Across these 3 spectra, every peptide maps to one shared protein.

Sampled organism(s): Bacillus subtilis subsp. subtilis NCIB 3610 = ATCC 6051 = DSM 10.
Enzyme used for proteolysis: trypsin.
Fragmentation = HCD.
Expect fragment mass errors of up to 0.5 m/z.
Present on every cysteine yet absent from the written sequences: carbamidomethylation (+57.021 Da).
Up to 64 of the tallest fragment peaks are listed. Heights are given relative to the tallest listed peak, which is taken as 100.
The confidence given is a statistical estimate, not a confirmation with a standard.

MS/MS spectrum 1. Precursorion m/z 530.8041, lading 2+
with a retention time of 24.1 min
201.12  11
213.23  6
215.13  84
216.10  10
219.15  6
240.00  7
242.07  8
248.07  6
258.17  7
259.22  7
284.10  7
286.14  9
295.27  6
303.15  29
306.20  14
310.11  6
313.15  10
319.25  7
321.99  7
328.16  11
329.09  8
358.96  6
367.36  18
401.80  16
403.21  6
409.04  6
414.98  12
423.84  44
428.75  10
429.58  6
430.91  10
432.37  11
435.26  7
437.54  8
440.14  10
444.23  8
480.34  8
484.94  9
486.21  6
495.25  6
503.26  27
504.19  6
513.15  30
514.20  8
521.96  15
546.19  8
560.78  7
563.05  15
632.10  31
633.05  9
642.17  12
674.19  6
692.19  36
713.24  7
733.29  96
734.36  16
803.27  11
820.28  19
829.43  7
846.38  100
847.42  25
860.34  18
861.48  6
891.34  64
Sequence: TLLTEAEKR
P(correct): 99%
Annotated peaks:
846.38,y7
733.29,y6
215.13,b2
423.84,y7++
632.10,y5
303.15,y2
503.26,y4
847.42,y7 isotope
367.36,y6++
734.36,y6 isotope
521.96,prec-H2O++
328.16,b3
633.05,y5 isotope
286.14,y2-NH3
480.34,y8++
829.43,y7-NH3
486.21,y4-NH3
310.11,b3-H2O
504.19,y4 isotope

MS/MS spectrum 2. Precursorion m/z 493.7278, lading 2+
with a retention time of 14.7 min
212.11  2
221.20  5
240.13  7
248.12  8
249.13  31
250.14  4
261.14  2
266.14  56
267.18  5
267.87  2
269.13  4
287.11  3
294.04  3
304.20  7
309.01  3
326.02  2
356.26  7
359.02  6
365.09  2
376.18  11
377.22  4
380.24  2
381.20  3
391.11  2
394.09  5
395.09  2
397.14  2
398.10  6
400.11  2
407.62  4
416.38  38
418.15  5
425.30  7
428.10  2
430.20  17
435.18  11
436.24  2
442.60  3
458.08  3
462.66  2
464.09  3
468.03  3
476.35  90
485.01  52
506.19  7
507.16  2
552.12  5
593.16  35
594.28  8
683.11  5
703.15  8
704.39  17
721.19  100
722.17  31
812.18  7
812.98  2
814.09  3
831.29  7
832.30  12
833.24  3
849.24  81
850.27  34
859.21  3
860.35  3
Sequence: HQQSAMER
P(correct): 99%
Annotated peaks:
721.19,y6
849.24,y7
266.14,b2
485.01,prec-H2O++
593.16,y5
850.27,y7 isotope
722.17,y6 isotope
249.13,b2-NH3
704.39,y6-NH3
832.30,y7-NH3
376.18,b3-H2O
435.18,y3
248.12,b2-H2O
703.15,y6-H2O
594.28,y5 isotope
304.20,y2
831.29,y7-H2O
812.18,b7
506.19,y4
683.11,b6
394.09,b3
418.15,y3-NH3
552.12,b5
287.11,y2-NH3
464.09,b4-NH3
833.24,y7-NH3 isotope
436.24,y3 isotope
812.98,b7 isotope
507.16,y4 isotope

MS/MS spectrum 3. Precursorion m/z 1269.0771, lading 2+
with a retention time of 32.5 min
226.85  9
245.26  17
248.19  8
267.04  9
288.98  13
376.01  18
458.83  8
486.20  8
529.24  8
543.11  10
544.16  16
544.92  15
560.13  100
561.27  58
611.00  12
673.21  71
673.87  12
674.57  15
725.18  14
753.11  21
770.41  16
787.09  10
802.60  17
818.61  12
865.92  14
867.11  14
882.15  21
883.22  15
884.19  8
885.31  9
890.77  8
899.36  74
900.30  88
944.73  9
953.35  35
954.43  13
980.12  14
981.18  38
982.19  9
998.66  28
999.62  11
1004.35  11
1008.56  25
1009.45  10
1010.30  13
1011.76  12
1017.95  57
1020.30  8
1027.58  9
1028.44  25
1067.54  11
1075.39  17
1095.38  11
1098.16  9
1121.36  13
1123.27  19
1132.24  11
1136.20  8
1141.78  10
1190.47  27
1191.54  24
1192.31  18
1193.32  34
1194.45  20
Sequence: QFLDEHNNPDHYQPELPSSNR
P(correct): 99%
Annotated peaks:
560.13,y5
899.36,y8
673.21,y6
1017.95,y17++
981.18,b8-NH3
953.35,y16++
1193.32,b10-NH3
1190.47,y10
1191.54,y10 isotope
753.11,b6-NH3
1194.45,b10-NH3 isotope
376.01,y3
770.41,b6 or y13++
288.98,y2
1067.54,a9
1095.38,b9
543.11,y5-NH3
982.19,b8-NH3 isotope
1027.58,y9
248.19,a2
486.20,b4-H2O

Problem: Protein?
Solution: Toxin YqcG (yqcG, P45942).

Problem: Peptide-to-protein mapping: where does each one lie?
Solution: TLLTEAEKR (8-16), HQQSAMER (484-491), QFLDEHNNPDHYQPELPSSNR (497-517).

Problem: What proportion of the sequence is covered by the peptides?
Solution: 38 out of 531 residues (7%).